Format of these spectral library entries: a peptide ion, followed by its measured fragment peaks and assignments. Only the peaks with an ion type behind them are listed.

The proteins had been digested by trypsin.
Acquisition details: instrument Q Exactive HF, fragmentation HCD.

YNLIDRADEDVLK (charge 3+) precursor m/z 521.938
129.102 : 0.11 [y1-18]
130.086 : 0.10 [y1-17]
136.076 : 1.00 [Y immonium]
147.112 : 0.22 [y1]
200.141 : 0.02 [NL-28 internal]
228.133 : 0.02 [NL internal]
242.186 : 0.02 [y2-18]
250.117 : 0.02 [a2]
260.196 : 0.13 [y2]
261.087 : 0.09 [b2-17]
278.113 : 0.24 [b2]
359.265 : 0.09 [y3]
391.196 : 0.03 [b3]
473.256 : 0.03 [y8^2]
530.766 : 0.16 [y9^2]
587.313 : 0.18 [y10^2]
643.849 : 0.29 [y11^2]
692.359 : 0.10 [y12-17^2]
700.871 : 0.26 [y12^2]
Conf.: 99%

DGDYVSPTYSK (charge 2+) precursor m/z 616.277
129.102 : 0.27 [y1-18]
130.086 : 0.05 [y1-17]
136.076 : 0.58 [Y immonium]
145.061 : 0.06 [a2]
147.113 : 0.12 [y1]
169.097 : 0.06 [VS-18 internal]
171.113 : 0.03 [PT-28 internal]
173.056 : 0.24 [b2]
187.108 : 0.01 [VS internal]
199.107 : 0.02 [PT internal]
216.134 : 0.02 [y2-18]
217.119 : 0.02 [y2-17]
234.144 : 0.23 [y2]
235.144 : 0.13 [YV-28 internal]
251.102 : 0.14 [YS internal]
263.139 : 0.07 [YV internal]
268.130 : 0.02 [SPT-18 internal]
270.072 : 0.08 [b3-18]
279.097 : 0.06 [DY internal]
286.139 : 0.02 [SPT internal]
288.082 : 0.87 [b3]
336.119 : 0.03 [GDY internal]
344.163 : 0.02 [PTY-18 internal]
362.170 : 0.02 [PTY internal]
385.210 : 0.01 [VSPT internal]
397.210 : 0.12 [y3]
423.151 : 0.22 [a4]
433.137 : 0.02 [b4-18]
449.204 : 0.03 [SPTY internal]
451.147 : 0.22 [b4]
498.261 : 0.05 [y4]
522.220 : 0.05 [a5]
550.218 : 0.03 [b5]
595.309 : 0.39 [y5]
664.328 : 0.10 [y6-18]
682.340 : 1.00 [y6]
781.410 : 0.54 [y7]
944.465 : 0.19 [y8]
1059.507 : 0.02 [y9]
Conf.: 99%

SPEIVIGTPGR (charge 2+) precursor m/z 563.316
102.055 : 0.06 [E immonium]
157.097 : 0.24 [a2]
175.119 : 0.18 [y1]
185.092 : 0.29 [b2]
296.124 : 0.13 [b3-18]
312.166 : 0.07 [y3-17]
314.134 : 0.89 [b3]
329.192 : 0.16 [y3]
340.187 : 0.12 [PEI internal]
399.225 : 0.22 [a4]
427.220 : 0.50 [b4]
430.239 : 0.16 [y4]
439.255 : 0.03 [PEIV internal]
469.250 : 0.05 [y5-18]
487.263 : 0.87 [y5]
498.290 : 0.05 [a5]
526.286 : 0.29 [b5]
600.346 : 0.84 [y6]
699.415 : 1.00 [y7]
812.499 : 0.37 [y8]
941.543 : 0.22 [y9]
Conf.: 99%

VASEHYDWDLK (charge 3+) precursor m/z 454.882
102.055 : 0.08 [E immonium]
110.072 : 0.26 [H immonium]
129.102 : 0.66 [y1-18]
130.087 : 0.34 [y1-17]
136.076 : 0.08 [Y immonium]
143.118 : 0.51 [a2]
147.113 : 0.54 [y1]
171.113 : 0.26 [b2]
242.186 : 0.09 [y2-18]
260.197 : 1.00 [y2]
336.129 : 0.05 [SEH-18 internal]
354.141 : 0.17 [SEH internal]
375.222 : 0.05 [y3]
425.178 : 0.07 [ASEH internal]
488.731 : 0.39 [y7^2]
553.256 : 0.06 [y8^2]
561.305 : 0.20 [y4]
596.766 : 0.24 [y9^2]
623.280 : 0.05 [y10-18^2]
632.292 : 0.58 [y10^2]
676.330 : 0.09 [y5]
839.394 : 0.28 [y6]
976.453 : 0.16 [y7]
Conf.: 99%